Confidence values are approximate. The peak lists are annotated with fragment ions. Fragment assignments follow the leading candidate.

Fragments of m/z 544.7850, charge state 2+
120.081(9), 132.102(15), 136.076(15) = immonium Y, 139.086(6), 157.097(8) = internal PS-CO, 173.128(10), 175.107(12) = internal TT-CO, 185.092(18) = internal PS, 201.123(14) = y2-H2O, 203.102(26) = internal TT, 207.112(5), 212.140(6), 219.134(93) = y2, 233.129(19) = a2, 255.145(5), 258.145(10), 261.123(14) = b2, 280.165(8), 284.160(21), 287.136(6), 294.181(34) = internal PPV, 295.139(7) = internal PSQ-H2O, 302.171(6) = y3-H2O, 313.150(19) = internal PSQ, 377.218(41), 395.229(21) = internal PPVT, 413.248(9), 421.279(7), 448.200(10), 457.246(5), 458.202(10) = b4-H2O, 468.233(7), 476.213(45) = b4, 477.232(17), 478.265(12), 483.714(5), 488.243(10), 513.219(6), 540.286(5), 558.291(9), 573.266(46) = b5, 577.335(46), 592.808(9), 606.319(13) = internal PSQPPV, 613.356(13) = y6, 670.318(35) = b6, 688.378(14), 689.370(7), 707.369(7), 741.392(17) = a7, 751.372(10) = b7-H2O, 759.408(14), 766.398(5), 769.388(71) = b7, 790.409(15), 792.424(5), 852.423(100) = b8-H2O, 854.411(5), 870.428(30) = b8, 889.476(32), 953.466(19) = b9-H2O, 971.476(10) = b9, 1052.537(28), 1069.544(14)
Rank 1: YPSQPPVTTV, fair / PYSQPPVTTV, speculative
These differ by one swap of neighbours.
Neutral mass: 1087.555 Da

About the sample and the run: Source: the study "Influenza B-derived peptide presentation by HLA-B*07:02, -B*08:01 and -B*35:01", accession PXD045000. In terms of species, the sample is from Homo sapiens. Experimental condition: strain: C1R.B*07:02; material: B-lymphoblastoid cells; genotype: transfected with HLA-B*07:02; treatment: uninfected; extract: HLA class I peptides immunopurified with W6/32 antibody; fraction: pool 2. Protease treatment was omitted before the peptides were measured. Mass spectrometer used: Q Exactive.